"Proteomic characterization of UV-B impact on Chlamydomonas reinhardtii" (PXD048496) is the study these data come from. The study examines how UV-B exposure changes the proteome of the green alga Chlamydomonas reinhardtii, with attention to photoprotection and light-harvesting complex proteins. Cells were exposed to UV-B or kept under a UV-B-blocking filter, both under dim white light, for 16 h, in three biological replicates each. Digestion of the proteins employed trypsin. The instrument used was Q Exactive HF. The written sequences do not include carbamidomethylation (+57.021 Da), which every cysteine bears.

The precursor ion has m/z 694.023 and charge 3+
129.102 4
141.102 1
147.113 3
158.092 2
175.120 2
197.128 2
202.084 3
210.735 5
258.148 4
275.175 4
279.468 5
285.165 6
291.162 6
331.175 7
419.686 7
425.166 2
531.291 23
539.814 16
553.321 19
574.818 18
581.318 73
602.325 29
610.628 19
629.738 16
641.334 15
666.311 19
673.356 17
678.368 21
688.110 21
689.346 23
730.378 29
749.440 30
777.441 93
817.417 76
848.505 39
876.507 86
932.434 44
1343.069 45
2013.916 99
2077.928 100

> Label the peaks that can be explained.
m/z 147.113: y1
m/z 275.175: y2
m/z 531.291: y5
m/z 602.325: y6
m/z 673.356: y7
m/z 730.378: y8
m/z 817.417: y9
m/z 932.434: y10
m/z 285.165: b2
m/z 581.318: b5
m/z 291.162: b5++
m/z 678.368: b6
m/z 777.441: b7
m/z 876.507: b8
m/z 574.818: b11++
m/z 129.102: y1-H2O
m/z 258.148: y2-NH3
m/z 331.175: b6-NH3++
m/z 553.321: a5
m/z 749.440: a7
m/z 848.505: a8
m/z 197.128: int PV
m/z 202.084: int SN

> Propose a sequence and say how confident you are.
RQPQAPVVSNADSGAAGQAQK
P(correct): 99%

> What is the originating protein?
Sugar phosphate transporter domain-containing protein (CHLRE_06g305900v5, A0A2K3DRD9), residues 317 to 337.

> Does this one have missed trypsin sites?
It contains 1, located after R1.

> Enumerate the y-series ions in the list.
y1, y2, y5, y6, y7, y8, y9 and y10.